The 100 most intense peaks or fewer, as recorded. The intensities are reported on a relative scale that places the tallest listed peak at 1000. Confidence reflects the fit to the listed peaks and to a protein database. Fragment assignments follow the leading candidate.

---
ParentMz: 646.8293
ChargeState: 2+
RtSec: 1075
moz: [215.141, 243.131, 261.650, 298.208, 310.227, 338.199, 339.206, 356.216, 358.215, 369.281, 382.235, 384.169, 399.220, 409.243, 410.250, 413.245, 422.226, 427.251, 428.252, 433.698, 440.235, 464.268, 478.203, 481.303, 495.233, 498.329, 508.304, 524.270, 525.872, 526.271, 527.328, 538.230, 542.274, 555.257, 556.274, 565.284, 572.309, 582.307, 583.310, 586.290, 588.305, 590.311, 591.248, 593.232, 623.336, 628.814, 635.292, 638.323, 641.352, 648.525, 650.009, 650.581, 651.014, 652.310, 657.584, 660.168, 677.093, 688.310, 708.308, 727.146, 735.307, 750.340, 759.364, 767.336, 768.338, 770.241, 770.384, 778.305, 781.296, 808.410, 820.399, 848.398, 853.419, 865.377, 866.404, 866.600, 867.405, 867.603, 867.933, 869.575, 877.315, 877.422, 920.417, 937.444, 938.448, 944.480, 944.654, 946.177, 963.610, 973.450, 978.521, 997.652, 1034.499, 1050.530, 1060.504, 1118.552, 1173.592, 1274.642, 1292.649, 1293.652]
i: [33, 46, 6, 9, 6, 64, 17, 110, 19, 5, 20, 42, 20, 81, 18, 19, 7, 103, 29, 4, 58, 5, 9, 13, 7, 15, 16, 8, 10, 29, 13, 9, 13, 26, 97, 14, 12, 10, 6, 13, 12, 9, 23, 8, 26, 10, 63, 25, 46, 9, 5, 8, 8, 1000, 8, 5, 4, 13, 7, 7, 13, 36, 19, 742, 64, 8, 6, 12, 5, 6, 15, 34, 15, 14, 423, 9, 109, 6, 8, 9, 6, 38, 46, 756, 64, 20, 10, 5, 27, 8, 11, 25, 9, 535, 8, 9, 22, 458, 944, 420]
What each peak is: {"440.235": "y(3) +HQR", "555.257": "y(4) +D", "652.310": "y(5) +P", "767.336": "y(6) +D", "384.169": "y(6)(2+)", "866.404": "y(7) +V", "433.698": "y(7)(2+)", "937.444": "y(8) +A", "1050.530": "y(9) +L", "582.307": "y(10)(2+) +L", "243.131": "b(2) +EL", "356.216": "b(3) +L", "427.251": "b(4) +A", "641.352": "b(6) +VD", "853.419": "b(8) +PD", "1118.552": "b(10) +HQ", "538.230": "y(4)-NH3", "635.292": "y(5)-NH3", "848.398": "y(7)-H2O", "920.417": "y(8)-NH3", "338.199": "b(3)-H2O", "409.243": "b(4)-H2O", "508.304": "b(5)-H2O", "623.336": "b(6)-H2O", "215.141": "a(2)", "638.323": "prec-NH3(2+)", "1292.649": "prec", "298.208": "int. LLA", "399.220": "int. LAVD", "478.203": "int. PDHQ", "339.206": "b(3)-H2O 13C", "410.250": "b(4)-H2O 13C", "428.252": "b(4) 13C", "768.338": "y(6) 13C", "867.405": "y(7) 13C", "938.448": "y(8) 13C", "1293.652": "prec 13C"}
Peptide matches:
  ELLAVDPDHQR (confidence 99%)
Modifications: none | Molecular formula: C55H89N17O19 | Error: -6.2 ppm | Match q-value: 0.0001 | Protein: N-acetyltransferase domain-containing protein (PDIGIT_LOCUS15266, A0A9W4XSK8) | Position in protein: 212-222 | Termini: one end was not made by the enzyme

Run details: The sample was obtained from Periconia digitata. Experimental condition: strain: Y3 (CNCM I-4278); material: mycelium. Digestion: trypsin. The data come from timsTOF Pro.